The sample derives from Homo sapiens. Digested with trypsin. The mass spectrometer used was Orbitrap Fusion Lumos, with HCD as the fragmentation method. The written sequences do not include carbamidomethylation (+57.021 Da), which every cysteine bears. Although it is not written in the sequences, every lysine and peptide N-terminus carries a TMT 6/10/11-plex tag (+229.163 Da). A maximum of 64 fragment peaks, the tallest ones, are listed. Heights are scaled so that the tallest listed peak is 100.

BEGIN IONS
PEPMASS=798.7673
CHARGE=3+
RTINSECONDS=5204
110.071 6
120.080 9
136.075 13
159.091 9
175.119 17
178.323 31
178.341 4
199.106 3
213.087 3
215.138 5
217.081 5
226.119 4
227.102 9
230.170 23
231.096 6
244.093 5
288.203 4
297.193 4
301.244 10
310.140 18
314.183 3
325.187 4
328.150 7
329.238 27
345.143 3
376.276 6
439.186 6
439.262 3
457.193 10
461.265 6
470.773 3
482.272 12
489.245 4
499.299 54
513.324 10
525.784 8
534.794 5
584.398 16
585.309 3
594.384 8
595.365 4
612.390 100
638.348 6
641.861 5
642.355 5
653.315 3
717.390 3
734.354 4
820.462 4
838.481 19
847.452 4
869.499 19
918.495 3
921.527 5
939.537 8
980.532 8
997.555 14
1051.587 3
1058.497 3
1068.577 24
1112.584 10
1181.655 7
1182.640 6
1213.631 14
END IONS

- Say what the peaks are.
  159.091 → imm. W
175.119 → y1
199.106 → int. PE-CO
213.087 → int. ET-H2O
215.138 → int. LT
217.081 → int. TD
226.119 → int. PAG
227.102 → int. PE
230.170 → intact tag
231.096 → int. ET
244.093 → int. DQ
301.244 → a1
310.140 → int. PET-H2O
314.183 → y3-NH3
325.187 → int. PAGV
328.150 → int. PET
329.238 → b1
345.143 → int. TDQ
457.193 → int. PETE
482.272 → y5-NH3
499.299 → y5
513.324 → b3
584.398 → a4
594.384 → b4-H2O
612.390 → b4
838.481 → b6
869.499 → y8
921.527 → b7-H2O
939.537 → b7
980.532 → y9-NH3
997.555 → y9
1068.577 → b8
1112.584 → y10
1181.655 → b9
1213.631 → y11

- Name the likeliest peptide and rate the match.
  VPSVPETELTDQAWLPAGVR
Est. probability: 98%
Not ruled out: n/a

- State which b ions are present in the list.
  b1, b3, b4, b6, b7, b8 and b9.

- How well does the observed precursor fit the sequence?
  Against the calculated m/z of 798.7671, the error is +0.3 ppm.